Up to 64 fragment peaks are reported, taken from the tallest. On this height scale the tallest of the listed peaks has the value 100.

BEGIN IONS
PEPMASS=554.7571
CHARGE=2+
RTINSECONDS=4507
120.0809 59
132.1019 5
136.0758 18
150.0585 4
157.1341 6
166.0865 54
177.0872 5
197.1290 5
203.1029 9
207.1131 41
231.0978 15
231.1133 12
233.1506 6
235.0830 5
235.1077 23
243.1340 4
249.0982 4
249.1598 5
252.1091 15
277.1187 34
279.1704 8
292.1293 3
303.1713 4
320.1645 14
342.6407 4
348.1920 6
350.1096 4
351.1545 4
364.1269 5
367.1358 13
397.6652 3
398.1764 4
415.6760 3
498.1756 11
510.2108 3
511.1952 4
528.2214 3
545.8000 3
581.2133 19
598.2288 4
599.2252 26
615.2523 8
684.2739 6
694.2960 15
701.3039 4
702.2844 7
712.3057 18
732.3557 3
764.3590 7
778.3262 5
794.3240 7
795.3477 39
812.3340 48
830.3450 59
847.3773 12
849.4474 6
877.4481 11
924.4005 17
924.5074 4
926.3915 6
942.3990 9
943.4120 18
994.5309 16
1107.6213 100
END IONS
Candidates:
- QHDFSSQIF 99%
Theoretical neutral mass: 1107.4985 Da
Error: +1.0 ppm
Bond coverage: 5 of 8
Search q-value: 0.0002
Source protein: Transducin-like enhancer protein 2 (TLE2, Q04725)
Protein positions: 626-634
Taxon: Homo sapiens
Residues whose order the peaks leave open: Q1-F4
Peaks accounted for: 120.0809: immonium F | 166.0865: y(1) | 249.0982: b(2)-NH3 | 279.1704: y(2) | 342.6407: b(6)-H2O²⁺ | 364.1269: b(3)-NH3 | 415.6760: b(7)²⁺ | 510.2108: b(4)-H2O | 511.1952: b(4)-NH3 | 528.2214: b(4) | 598.2288: b(5)-NH3 | 615.2523: b(5) | 684.2739: b(6)-H2O | 702.2844: b(6) | 812.3340: b(7)-H2O | 830.3450: b(7)
Apparently also in the isolation window: NHDMTLTEF (2+), giving 252.1091: b(2) | 367.1358: b(3) | 498.1756: b(4) | 599.2252: b(5) | 712.3057: b(6) | 942.3990: b(8)

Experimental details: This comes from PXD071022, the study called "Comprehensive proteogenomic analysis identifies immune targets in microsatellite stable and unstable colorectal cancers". The sample was taken from Homo sapiens. Peptides analyzed as is, no protease digest. MS used: Orbitrap Ascend.